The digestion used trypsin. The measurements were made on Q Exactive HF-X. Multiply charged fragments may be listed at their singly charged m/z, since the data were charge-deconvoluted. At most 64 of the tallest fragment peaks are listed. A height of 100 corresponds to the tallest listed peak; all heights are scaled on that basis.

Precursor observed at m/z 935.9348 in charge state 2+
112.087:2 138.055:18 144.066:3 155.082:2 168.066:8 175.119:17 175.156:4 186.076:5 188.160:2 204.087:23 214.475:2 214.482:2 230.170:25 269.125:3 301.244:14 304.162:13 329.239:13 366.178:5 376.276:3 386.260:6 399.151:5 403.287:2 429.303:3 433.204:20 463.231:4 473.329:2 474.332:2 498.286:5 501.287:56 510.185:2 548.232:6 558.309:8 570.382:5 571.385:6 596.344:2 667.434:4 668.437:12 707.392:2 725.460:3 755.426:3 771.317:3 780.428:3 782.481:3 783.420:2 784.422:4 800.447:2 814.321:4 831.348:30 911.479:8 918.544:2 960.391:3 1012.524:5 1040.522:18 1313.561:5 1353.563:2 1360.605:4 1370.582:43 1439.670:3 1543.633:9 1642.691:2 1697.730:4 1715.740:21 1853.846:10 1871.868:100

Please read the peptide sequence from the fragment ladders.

The precursor ion (m/z 935.9348, charge 2+) has a neutral mass of 1869.855 Da.

Stepping through the y ions from the C-terminus, beginning from water plus a proton (19.018):
y1 175.119: +156.101 = R
y2 304.162: +129.043 = E
y3 433.204: +129.042 = E
y4 548.232: +115.028 = D
y? 831.348: +283.116 = a gap that fits P + W (order open)
y? 960.391: +129.043 = E
y? 1313.561: +353.170 = an unread stretch
y? 1370.582: +57.021 = G
From the last y ion to the whole peptide (MH+): 500.28 = a gap that fits D + R, after taking off the terminal +229.16 (order open)

b series, read from the N-terminus, beginning at a proton (1.007):
b1 329.239: +328.232 = V with the terminal +229.16
b2 386.260: +57.021 = G
b3 501.287: +115.027 = D
b4 558.309: +57.022 = G
b6 783.420: +225.111 = a gap that fits P + Q (order open)
b7 911.479: +128.059 = Q
b8 1040.522: +129.043 = E

From these steps alone: [TMT6plex]-VGDG<gap 225.111>QE<gap 283.116>DEER.

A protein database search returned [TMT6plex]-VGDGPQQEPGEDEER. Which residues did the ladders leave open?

The gap of 225.111 is PQ, calculated 225.111.
The gap of 283.116 is PGE, calculated 283.117.
Whole peptide: calculated 1869.854 Da, measured 1869.855.

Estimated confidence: near certain
Fragment assignments: [(175.119, "y1"), (304.162, "y2"), (433.204, "y3"), (548.232, "y4"), (831.348, "y7"), (960.391, "y8"), (1313.561, "y11"), (1370.582, "y12"), (329.239, "b1"), (386.260, "b2"), (501.287, "b3"), (558.309, "b4"), (783.420, "b6"), (911.479, "b7"), (1040.522, "b8"), (814.321, "y7-NH3"), (1353.563, "y12-NH3"), (301.244, "a1"), (755.426, "a6"), (1012.524, "a8"), (155.082, "internal GP"), (399.151, "internal PGED"), (112.087, "immonium R-NH3"), (230.170, "intact tag")]